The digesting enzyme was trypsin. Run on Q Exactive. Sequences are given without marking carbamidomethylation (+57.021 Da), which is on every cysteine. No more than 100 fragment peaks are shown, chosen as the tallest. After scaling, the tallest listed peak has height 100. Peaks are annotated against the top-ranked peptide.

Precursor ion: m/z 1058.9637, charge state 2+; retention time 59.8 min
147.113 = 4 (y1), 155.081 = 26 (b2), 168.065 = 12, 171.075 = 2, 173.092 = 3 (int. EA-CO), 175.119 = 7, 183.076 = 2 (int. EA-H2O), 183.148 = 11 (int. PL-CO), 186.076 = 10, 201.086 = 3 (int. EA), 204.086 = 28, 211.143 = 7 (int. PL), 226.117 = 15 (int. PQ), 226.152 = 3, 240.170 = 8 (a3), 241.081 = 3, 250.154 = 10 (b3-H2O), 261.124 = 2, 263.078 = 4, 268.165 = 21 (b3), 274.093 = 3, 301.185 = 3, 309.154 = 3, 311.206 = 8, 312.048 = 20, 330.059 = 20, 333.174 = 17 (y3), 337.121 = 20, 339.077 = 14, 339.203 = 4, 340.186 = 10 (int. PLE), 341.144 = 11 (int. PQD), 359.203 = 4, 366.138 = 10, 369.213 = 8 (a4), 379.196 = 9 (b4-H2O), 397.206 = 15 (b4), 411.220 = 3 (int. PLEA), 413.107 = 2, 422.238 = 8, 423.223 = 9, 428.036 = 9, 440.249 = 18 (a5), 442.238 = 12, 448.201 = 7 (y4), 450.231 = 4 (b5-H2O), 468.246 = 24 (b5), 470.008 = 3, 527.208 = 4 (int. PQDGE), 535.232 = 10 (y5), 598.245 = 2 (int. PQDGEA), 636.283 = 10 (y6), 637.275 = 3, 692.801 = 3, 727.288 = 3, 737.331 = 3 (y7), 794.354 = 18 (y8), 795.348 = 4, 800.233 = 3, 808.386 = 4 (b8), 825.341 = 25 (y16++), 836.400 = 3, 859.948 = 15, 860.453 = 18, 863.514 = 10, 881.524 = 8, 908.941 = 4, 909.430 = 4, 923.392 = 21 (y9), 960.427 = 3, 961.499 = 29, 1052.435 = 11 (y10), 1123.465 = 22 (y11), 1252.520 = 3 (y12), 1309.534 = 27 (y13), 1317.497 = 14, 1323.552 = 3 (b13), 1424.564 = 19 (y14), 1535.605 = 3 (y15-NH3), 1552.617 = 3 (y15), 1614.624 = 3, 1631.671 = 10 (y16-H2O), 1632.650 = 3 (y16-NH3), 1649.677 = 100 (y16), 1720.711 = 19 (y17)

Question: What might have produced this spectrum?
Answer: GPLEAPQDGEAEEGTTSDGEK
Reliability: 99%
Alternatives: -